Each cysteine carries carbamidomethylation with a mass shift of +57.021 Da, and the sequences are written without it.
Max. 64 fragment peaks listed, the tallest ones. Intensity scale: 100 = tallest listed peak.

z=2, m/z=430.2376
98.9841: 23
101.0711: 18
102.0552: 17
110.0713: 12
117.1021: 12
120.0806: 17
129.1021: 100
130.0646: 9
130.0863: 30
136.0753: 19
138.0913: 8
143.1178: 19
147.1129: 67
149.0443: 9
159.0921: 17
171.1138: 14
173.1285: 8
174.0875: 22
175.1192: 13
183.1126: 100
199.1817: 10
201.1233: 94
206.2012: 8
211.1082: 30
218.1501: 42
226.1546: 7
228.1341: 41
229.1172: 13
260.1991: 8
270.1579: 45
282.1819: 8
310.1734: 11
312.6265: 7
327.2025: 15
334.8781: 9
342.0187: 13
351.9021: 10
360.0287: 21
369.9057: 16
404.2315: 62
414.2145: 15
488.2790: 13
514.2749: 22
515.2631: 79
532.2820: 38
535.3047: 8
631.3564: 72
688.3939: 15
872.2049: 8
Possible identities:
#1 EVVQWAK - very strong
PTMs: none
Formula: C40H62N10O11
Calculated monoisotopic mass: 858.4600 Da
Error: +0.8 ppm
Cleavages seen: 5 of 6
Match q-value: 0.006
Measured neutral mass: 858.461 Da
Identified fragments: 101.0711 Q immonium | 102.0552 a1+ | 129.1021 y1-H2O+ | 130.0863 y1-NH3+ | 147.1129 y1+ | 159.0921 W immonium | 201.1233 a2+ | 211.1082 b2-H2O+ | 218.1501 y2+ | 228.1341 int(VQ) | 229.1172 b2+ | 310.1734 b3-H2O+ | 327.2025 int(VVQ) | 404.2315 y3+ | 414.2145 int(VQW) | 514.2749 y4-H2O+ | 515.2631 y4-NH3+ | 532.2820 y4+ | 631.3564 y5+

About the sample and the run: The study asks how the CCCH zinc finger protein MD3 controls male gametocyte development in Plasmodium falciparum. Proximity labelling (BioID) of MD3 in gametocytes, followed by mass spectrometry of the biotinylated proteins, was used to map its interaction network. Peptides were generated by digestion with trypsin. Note that fragmentation was by HCD.